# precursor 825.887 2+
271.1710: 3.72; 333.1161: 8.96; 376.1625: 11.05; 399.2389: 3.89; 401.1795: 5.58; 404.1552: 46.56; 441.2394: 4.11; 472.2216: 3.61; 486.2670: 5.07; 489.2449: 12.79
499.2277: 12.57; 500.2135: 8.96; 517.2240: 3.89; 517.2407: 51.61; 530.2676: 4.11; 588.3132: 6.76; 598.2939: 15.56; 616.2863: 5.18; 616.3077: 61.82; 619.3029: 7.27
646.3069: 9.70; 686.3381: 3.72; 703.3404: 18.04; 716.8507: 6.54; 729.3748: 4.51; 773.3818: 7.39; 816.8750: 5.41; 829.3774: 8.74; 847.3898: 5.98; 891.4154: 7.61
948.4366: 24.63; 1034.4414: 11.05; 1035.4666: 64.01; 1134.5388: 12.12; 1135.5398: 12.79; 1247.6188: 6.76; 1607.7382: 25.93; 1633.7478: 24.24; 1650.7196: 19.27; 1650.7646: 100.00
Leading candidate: SMNALVSGSGTENEVR - 0.99
PTMs: none; Theoretical neutral mass: 1649.7679 Da; Intensity explained: 80%; Neutral mass: 1649.759 Da; Order taken from the database: S1-M2, G10-T11, E12-R16
Peaks accounted for:
  333.1161 b3
  376.1625 a4
  404.1552 b4
  489.2449 a5
  499.2277 b5-H2O
  500.2135 b5-NH3
  517.2407 b5
  588.3132 a6
  598.2939 b6-H2O
  616.3077 b6
  646.3069 y5
  703.3404 b7
  716.8507 y14(2+)
  773.3818 y15-H2O(2+)
  816.8750 prec-H2O(2+)
  829.3774 b9-H2O
  847.3898 b9
  891.4154 y8
  948.4366 y9
  1035.4666 y10
  1134.5388 y11
  1135.5398 y11 isotope
  1247.6188 y12
  1650.7646 prec

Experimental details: Proteins were proteolysed with trypsin.